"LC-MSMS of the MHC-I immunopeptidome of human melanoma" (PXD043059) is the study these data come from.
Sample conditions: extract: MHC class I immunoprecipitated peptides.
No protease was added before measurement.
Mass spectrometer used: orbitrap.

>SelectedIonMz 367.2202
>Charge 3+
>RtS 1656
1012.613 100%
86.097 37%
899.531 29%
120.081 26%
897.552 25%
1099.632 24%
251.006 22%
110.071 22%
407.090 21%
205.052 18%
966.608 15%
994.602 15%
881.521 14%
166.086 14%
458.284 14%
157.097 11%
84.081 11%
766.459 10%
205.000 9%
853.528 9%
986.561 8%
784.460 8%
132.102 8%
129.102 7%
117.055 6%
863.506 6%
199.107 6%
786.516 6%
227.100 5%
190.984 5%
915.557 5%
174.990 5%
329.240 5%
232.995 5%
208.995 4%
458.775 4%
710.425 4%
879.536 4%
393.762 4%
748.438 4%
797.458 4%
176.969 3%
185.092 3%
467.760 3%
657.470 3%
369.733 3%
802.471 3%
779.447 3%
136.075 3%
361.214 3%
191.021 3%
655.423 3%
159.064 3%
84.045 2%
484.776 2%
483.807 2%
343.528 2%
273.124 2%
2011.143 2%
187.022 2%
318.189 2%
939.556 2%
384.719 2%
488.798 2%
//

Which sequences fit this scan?
SPEEKRKII (confident, 99%)

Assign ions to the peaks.
- 1012.613: y8
- 86.097: imm(L/I)
- 897.552: y7-H2O
- 994.602: y8-H2O
- 458.284: y7++
- 157.097: a2
- 84.081: imm(K-NH3)
- 132.102: y1
- 786.516: y6
- 915.557: y7
- 329.240: y5++
- 393.762: y6++
- 185.092: b2
- 657.470: y5
- 361.214: prec-H2O+++
- 84.045: imm(E-H2O)
- 484.776: b8++

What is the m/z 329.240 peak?
m/z 329.240 represents y5++, namely the last 5 residues (KRKII), charge 2+.